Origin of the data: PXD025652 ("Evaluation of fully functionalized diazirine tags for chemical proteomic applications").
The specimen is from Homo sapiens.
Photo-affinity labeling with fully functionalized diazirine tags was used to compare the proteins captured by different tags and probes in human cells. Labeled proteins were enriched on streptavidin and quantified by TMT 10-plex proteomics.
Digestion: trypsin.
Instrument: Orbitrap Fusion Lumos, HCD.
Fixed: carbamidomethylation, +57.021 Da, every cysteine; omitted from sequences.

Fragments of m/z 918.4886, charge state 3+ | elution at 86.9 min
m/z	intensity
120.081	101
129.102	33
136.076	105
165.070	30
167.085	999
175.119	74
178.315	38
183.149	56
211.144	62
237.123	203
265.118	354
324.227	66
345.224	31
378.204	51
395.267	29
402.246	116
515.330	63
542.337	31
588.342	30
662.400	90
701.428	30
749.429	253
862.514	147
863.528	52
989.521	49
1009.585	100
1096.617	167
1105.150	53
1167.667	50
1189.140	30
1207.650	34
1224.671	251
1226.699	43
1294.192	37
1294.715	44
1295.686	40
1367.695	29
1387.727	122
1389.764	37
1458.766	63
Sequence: TYIPILAFTQM[+15.9949]AYGASFLSFLGGIR
Reliability: highly likely, 90%
PTMs: oxidation on M11
Mass error: +5.1 ppm
Matched intensity: 65%
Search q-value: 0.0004
Protein match: Transmembrane protein 69 (TMEM69, Q5SWH9)
Order taken from the database: T1-Y2, P4-I5, A7-M11, G23-I24
Annotated peaks: 120.081 (imm F); 136.076 (imm Y); 175.119 (y1); 183.149 (int IP-CO); 211.144 (int IP); 237.123 (a2); 265.118 (b2); 324.227 (int IPI); 345.224 (y3); 378.204 (b3); 395.267 (int PILA); 402.246 (y4); 515.330 (y5); 542.337 (int PILAF); 588.342 (b5); 662.400 (y6); 701.428 (b6); 749.429 (y7); 862.514 (y8); 1009.585 (y9); 1096.617 (y10); 1167.667 (y11); 1207.650 (y12-NH3); 1224.671 (y12); 1295.686 (b11); 1387.727 (y13); 1458.766 (y14)